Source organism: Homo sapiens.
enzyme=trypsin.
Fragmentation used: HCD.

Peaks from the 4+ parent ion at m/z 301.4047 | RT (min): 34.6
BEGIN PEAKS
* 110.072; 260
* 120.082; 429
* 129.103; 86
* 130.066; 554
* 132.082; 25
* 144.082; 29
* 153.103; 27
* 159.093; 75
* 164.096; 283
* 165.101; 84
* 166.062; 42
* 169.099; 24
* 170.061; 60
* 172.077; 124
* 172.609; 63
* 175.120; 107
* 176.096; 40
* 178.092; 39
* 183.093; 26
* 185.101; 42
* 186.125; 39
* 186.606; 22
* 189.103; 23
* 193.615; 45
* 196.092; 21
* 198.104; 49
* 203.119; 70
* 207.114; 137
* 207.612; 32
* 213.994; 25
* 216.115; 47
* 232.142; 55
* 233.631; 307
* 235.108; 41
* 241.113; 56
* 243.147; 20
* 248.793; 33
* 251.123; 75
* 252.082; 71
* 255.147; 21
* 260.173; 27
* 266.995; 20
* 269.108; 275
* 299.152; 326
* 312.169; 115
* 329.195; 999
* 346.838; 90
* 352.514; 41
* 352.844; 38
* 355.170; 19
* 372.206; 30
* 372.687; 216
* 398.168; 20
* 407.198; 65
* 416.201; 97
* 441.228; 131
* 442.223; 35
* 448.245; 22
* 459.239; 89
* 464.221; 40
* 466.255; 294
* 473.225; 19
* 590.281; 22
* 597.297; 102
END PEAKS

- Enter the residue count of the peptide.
  A total of 10 residues.

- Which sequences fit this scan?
  1. KGWSFMHPGR (99%)

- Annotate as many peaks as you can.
  329.195 y3 | 120.082 immonium F | 299.152 y5^2 | 233.631 y4^2 | 466.255 y4 | 269.108 MH internal | 110.072 immonium H | 372.687 y6^2 | 207.114 SF-28 internal | 441.228 b4-18 | 312.169 y3-17 | 175.120 y1 | 597.297 y5 | 416.201 y7^2 | 459.239 b4 | 165.101 y3^2 | 159.093 immonium W | 407.198 y7-18^2 | 241.113 MH-28 internal | 232.142 y2 | 235.108 SF internal | 178.092 b3-17^2 | 186.125 b2 | 248.793 y6^3 | 372.206 b3 | 169.099 b2-17 | 448.245 y4-18 | 186.606 b3^2

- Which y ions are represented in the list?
  y1, y2, y3, y4, y5, y6 and y7.

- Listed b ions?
  b2, b3 and b4.

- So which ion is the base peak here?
  That peak, m/z 329.195, is y3: the last 3 residues (PGR), charge 1+.

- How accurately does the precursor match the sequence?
  theoretical_mz=301.4026; error=+6.8 ppm.